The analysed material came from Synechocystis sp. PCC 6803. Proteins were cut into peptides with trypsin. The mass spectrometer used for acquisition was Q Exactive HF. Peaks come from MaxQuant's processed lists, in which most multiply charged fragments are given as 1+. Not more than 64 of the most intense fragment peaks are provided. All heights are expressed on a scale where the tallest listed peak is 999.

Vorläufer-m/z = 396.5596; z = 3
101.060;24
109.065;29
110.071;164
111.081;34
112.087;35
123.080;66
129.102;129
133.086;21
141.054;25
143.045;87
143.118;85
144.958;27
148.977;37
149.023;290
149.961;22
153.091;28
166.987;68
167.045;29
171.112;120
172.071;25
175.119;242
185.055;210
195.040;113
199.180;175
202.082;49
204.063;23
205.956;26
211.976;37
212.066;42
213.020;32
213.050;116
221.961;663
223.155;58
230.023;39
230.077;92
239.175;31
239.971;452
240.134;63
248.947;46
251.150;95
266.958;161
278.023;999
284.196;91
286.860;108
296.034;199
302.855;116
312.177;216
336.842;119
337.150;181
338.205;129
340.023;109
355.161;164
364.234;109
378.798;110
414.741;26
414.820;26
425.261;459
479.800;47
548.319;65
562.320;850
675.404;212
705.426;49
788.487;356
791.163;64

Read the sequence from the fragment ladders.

With a charge of 3+, the precursor at m/z 396.5596 amounts to 1186.657 Da as a neutral molecule.

y-ion series, C-terminus onward, starting at 19.018 (water plus a proton):
y1 175.119: +156.101 = R
y2 312.177: +137.058 = H
y3 425.261: +113.084 = L/I
y4 562.320: +137.059 = H
y5 675.404: +113.084 = L/I
y6 788.487: +113.083 = L/I
Gap from the last y ion to MH+: 399.18 = a gap that this step does not resolve

So far the sequence reads <399.18>LLHLHR, with masses in place of the unread parts. L = Leu or Ile.

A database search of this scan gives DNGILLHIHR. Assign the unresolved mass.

399.18 = DNGI (calculated 399.175)
Calculated mass 1186.657 Da; observed 1186.657 Da.

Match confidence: 99%
Identified fragments:
y1 175.12
y2 312.18
y3 425.26
y4 562.32
y5 675.40
y5++ 338.21
y6 788.49
y8++ 479.80
b2 230.08
b2-H2O 212.07
b2-NH3 213.05
a2 202.08
int GIL 284.20
int LLH 364.23
Imm-H 110.07
Imm-R-NH3 112.09